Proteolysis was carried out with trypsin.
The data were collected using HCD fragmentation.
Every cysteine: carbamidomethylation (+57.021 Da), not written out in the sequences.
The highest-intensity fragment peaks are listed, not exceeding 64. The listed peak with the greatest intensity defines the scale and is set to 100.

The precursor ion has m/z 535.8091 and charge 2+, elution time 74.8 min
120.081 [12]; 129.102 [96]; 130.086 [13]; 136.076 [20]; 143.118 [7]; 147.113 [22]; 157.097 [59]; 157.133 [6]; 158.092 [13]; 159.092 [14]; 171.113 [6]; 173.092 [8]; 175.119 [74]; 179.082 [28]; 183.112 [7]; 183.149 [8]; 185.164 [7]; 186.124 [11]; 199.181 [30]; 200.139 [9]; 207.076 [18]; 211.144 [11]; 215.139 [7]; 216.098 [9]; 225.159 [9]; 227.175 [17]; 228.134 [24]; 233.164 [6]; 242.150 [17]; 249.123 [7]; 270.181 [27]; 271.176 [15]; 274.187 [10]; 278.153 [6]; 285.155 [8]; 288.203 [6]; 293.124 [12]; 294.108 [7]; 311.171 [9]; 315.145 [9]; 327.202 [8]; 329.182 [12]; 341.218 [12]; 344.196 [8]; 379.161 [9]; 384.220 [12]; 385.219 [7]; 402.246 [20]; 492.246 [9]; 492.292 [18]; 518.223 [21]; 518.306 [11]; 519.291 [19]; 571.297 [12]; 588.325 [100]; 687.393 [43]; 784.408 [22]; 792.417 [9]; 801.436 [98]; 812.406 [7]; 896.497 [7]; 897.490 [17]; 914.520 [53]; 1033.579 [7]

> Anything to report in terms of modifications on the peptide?
Yes, report carbamylation on the N-terminus.

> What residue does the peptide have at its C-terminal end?
That is arginine (R).

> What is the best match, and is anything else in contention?
[Carbamyl]-LLNVWQVR (0.99)

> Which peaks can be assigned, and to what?
y4 = 588.33; y6 = 801.44; a1 = 129.10; y1 = 175.12; b1 = 157.10; y7 = 914.52; y5 = 687.39; b2 = 270.18; internal LN = 228.13; y6-17 = 784.41; y3 = 402.25; y7-17 = 897.49; imm. W = 159.09; y1-17 = 158.09; y4-17 = 571.30; b3 = 384.22; y2 = 274.19; internal WQ = 315.15; internal LN-28 = 200.14; y5^2 = 344.20; internal LNV = 327.20; b7 = 896.50; y3-17 = 385.22